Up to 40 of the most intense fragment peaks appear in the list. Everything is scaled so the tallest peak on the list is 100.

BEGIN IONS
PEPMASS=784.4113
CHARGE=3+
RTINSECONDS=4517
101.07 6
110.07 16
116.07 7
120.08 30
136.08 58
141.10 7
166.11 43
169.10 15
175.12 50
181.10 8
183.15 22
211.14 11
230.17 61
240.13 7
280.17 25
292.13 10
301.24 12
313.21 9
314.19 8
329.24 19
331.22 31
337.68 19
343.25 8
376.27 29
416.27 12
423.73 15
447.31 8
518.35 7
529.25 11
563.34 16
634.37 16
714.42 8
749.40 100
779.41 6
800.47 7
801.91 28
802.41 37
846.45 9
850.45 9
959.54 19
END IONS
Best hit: [TMT6plex]-VSFADPIYQAGLADDIDRR
Confidence in the match: very high
Modified residues: a TMT 6/10/11-plex tag on the N-terminus; Formula: C101[13C]4H164N27[15N]O33; Share of listed intensity explained: 80%; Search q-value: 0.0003; Protein match: Telomere-associated protein RIF1 (Rif1, Q6PR54); Organism: Mus musculus
Identified fragments:
101.07 Q immonium
120.08 F immonium
136.08 Y immonium
166.11 y2²⁺
175.12 y1
183.15 int PI-CO
211.14 int PI
230.17 intact tag
280.17 y4²⁺
292.13 int YQ
301.24 a1
313.21 y2-H2O
314.19 y2-NH3
329.24 b1
331.22 y2
337.68 y5²⁺
416.27 b2
563.34 b3
634.37 b4
749.40 b5
801.91 y14²⁺
802.41 y14²⁺ 13C
846.45 b6
959.54 b7

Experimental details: The analysed material came from Mus musculus. The proteins had been digested by trypsin. Tandem mass spectra were obtained on Q Exactive Plus by means of HCD fragmentation.